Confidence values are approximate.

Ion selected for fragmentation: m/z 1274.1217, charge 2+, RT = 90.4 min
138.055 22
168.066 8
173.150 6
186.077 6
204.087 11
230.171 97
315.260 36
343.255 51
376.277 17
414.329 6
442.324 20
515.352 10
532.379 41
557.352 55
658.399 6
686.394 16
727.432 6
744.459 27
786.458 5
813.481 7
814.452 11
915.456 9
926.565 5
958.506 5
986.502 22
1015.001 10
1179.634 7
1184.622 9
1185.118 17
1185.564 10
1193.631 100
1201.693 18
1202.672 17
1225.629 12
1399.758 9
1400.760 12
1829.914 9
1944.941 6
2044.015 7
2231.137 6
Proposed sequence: [TMT6plex]-IVDEQGDM[Oxidation]DFQIS[Phospho]PDRK[TMT6plex], probability 99%
Modifications: a TMT 6/10/11-plex tag on the N-terminus, oxidation on M8, phosphorylation on S13 and a TMT 6/10/11-plex tag on K17 | Chemical formula: C100[13C]8H174N25[15N]2O39PS | Calculated monoisotopic mass: 2546.2130 Da | Mass error: +6.2 ppm | Intensity explained: 61% | Bond coverage: 9 of 16 | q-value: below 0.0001 | Protein match: Ankyrin-2 (Ank2, Q8C8R3) | Protein positions: 2078-2094 | Protein's organism: Mus musculus
Fragment matches: 230.171: whole tag, 315.260: a1, 343.255: b1, 376.277: y1, 414.329: a2, 442.324: b2, 515.352: y2-NH3, 532.379: y2, 557.352: b3, 658.399: a4, 686.394: b4, 727.432: y4-NH3, 744.459: y4, 786.458: a5, 813.481: y5-H3PO4, 814.452: b5, 926.565: y6-H3PO4, 958.506: a7, 986.502: b7, 1201.693: y8-H3PO4

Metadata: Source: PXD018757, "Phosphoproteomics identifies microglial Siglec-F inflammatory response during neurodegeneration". In terms of species, the sample is from Mus musculus. Urea lysis, trypsin digestion, TMT 6/10-plex labelling, pTyr IP plus IMAC, pSer/pThr motif IP, high-pH fractionation, Fe-NTA; nanoLC-MS/MS on Q Exactive Plus/HF-X Orbitrap, HCD. Experimental condition: method: TMT labelled, phosphopeptide enrichment, LC-MS/MS. The digest was prepared with trypsin. The spectra were recorded with HCD fragmentation.